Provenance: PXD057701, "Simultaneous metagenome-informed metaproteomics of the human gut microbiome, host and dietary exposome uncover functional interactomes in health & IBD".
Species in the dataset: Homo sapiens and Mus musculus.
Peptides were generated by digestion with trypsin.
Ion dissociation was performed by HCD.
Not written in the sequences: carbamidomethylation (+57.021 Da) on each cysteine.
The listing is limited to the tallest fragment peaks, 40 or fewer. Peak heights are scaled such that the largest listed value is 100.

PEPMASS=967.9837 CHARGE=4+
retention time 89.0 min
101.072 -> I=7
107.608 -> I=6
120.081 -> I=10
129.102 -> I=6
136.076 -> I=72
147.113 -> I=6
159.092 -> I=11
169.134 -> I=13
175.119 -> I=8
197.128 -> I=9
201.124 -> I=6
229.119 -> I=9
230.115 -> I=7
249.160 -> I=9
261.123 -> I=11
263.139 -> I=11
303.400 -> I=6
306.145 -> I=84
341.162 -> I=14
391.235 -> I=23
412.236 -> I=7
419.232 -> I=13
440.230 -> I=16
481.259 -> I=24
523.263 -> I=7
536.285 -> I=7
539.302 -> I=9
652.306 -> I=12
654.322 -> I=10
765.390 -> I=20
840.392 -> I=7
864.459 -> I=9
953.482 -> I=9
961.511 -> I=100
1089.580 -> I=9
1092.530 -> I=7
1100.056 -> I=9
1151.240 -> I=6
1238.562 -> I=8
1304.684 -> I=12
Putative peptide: AAYIPGWVVDGEIQGNPPRPEMTEATQPVLENFSR, 0.90
Modified residues: none | Error: +4.3 ppm | Share of listed intensity explained: 80% | Backbone bonds with an ion: 10 of 34 | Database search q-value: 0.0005 | Source protein: Chloride channel accessory 4B (Clca4b, Q3UW98) | Protein positions: 700-734 | Order taken from the database: A1-Y3, P5-N16, P17-T26, N32-S34
Interpreted peaks: y1 (175.119), y4 (523.263), y5 (652.306), y6 (765.390), y7 (864.459), y8 (961.511), y8^2 (481.259), y9 (1089.580), y19^2 (1100.056), b3 (306.145), b4 (419.232), y9-H2O^2 (536.285), a4 (391.235), int PV-CO (169.134), int PV (197.128), int TQ (230.115), int PGW (341.162), int PGWV (440.230), int PGWVV (539.302), int PGWVVD (654.322), imm Q (101.072), imm F (120.081), imm Y (136.076), imm W (159.092)